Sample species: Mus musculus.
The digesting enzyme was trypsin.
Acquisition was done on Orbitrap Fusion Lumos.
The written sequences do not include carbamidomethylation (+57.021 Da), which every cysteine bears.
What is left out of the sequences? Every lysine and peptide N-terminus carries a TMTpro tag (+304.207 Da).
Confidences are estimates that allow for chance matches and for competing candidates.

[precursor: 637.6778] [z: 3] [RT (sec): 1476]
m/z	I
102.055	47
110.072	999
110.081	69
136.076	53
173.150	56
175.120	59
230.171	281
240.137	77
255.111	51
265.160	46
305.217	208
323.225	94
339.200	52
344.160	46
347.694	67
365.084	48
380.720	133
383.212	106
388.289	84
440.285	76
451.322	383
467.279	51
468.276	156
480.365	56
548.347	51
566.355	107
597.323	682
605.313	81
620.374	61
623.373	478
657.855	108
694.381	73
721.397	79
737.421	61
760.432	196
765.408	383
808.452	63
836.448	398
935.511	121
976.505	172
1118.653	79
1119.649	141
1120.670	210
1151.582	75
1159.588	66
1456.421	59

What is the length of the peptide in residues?
Length: 12 residues.

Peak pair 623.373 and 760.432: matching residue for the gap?
Here the gap is 137.059, a match for histidine (H) with its residue mass of 137.059.

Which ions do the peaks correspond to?
451.32 (y1 +K) | 566.36 (y2 +D) | 623.37 (y3 +G) | 760.43 (y4 +H) | 380.72 (y4²⁺) | 976.51 (y6 +SE) | 657.86 (y10²⁺) | 468.28 (b1 +Y) | 597.32 (b2 +E) | 694.38 (b3 +P) | 765.41 (b4 +A) | 836.45 (b5 +A) | 935.51 (b6 +V) | 1151.58 (b8 +SE) | 548.35 (y2-H2O) | 440.29 (a1) | 737.42 (a4) | 808.45 (a5) | 240.14 (internal-PAA) | 102.06 (immonium E) | 110.07 (immonium H) | 136.08 (immonium Y) | 305.22 (intact tag)

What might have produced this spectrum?
YEPAAVSEHGDK (confidence 99%)

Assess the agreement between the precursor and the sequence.
The error is +4.4 ppm relative to the theoretical m/z of 637.6750.

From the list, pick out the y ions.
y1, y2, y3, y4, y6 and y10.

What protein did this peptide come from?
Sodium/potassium-transporting ATPase subunit alpha-1 (Atp1a1, Q8VDN2), residues 10 to 21.

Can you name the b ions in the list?
b1, b2, b3, b4, b5, b6 and b8.